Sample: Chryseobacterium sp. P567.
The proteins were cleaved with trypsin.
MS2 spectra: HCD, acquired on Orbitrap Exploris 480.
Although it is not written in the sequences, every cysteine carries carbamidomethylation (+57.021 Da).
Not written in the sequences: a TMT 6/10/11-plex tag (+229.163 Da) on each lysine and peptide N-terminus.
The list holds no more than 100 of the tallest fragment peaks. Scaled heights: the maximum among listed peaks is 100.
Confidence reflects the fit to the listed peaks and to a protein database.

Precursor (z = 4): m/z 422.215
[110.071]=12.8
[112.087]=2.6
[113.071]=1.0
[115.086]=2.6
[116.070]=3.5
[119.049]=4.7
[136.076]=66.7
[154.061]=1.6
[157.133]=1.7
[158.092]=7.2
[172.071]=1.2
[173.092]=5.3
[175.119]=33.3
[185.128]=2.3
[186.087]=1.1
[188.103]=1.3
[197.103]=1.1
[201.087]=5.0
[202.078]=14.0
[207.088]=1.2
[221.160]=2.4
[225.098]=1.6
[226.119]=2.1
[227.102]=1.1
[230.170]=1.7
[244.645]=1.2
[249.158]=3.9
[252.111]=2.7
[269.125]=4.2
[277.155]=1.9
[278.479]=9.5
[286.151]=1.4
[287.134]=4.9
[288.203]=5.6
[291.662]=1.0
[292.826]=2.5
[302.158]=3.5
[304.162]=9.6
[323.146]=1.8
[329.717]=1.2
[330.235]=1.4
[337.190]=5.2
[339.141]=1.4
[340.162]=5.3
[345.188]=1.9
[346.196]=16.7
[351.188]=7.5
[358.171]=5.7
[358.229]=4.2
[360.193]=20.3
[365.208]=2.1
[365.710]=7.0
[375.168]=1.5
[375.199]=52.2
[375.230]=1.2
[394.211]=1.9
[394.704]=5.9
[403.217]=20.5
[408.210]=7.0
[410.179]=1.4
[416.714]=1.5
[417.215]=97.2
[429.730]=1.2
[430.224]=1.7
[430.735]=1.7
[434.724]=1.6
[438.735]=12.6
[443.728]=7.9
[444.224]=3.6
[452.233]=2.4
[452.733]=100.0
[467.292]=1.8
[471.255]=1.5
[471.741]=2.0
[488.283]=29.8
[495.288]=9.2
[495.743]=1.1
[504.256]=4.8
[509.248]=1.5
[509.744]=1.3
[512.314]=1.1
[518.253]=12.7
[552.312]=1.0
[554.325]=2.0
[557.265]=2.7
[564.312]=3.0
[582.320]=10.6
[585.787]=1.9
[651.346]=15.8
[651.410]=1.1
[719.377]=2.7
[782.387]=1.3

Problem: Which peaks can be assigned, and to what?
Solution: {"y1 +R": 175.119, "y2 +E": 304.162, "y3 +A": 375.199, "y3++": 188.103, "y4 +L": 488.283, "y4++": 244.645, "y5 +Y": 651.346, "y6 +M": 782.387, "b1 +Q": 358.229, "b2 +H": 495.288, "b3 +S": 582.320, "b3++": 291.662, "b4 +H": 719.377, "b4++": 360.193, "b5++ +N": 417.215, "b5+++": 278.479, "b6++ +A": 452.733, "b6+++": 302.158, "b7++ +M": 518.253, "y1-NH3": 158.092, "y2-H2O": 286.151, "y2-NH3": 287.134, "y3-NH3": 358.171, "y4-NH3": 471.255, "b3-H2O": 564.312, "b4-H2O++": 351.188, "b5-H2O++": 408.210, "b6-H2O++": 443.728, "b6-NH3++": 444.224, "b7-H2O++": 509.248, "b7-NH3++": 509.744, "a1": 330.235, "a2": 467.292, "a3": 554.325, "int. LA-CO": 157.133, "int. AE-CO": 173.092, "int. LA": 185.128, "int. NA": 186.087, "int. HS-CO": 197.103, "int. AE": 201.087, "int. HS-H2O": 207.088, "int. HS": 225.098, "int. YL-CO": 249.158, "int. HN": 252.111, "int. YL": 277.155, "int. HNA": 323.146, "int. SHN": 339.141, "int. SHNA": 410.179, "immonium H": 110.071, "immonium R-NH3": 112.087, "immonium Y": 136.076, "tag ion": 230.170}

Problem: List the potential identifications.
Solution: QHSHNAMYLAER, almost certain

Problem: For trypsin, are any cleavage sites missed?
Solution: Missed cleavages: none.

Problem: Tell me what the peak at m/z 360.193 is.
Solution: Identity of m/z 360.193: b4++ - the first 4 residues (QHSH), charge 2+.

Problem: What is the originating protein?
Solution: Aminotransferase class I/II-fold pyridoxal phosphate-dependent enzyme (EU348_08380, A0A411DLP4, Chryseobacterium indologenes), residues 264 to 275 (not unique: other genes encoding it, 2).